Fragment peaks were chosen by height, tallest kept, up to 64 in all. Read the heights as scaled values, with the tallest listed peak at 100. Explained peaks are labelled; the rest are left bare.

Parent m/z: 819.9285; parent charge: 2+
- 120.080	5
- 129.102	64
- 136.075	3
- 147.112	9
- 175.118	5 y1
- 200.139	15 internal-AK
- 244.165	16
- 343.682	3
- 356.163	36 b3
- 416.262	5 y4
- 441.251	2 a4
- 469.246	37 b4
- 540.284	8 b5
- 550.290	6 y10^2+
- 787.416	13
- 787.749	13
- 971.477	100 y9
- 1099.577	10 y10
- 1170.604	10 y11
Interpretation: C(pyrocam)VLLAKPEDVDAVAR (prob. 40%)
Precursor neutral mass: 1637.842 Da

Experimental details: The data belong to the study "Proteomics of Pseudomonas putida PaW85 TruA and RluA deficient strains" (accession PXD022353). Sample: Pseudomonas putida KT2440. Recorded for this sample: strain: PaW85 (KT2440 isogenic); material: whole cells; genotype: wild type; medium: M9 glucose + casamino acids; time: mid-log phase. Cleavage enzyme: trypsin. Data were collected on LTQ Orbitrap XL.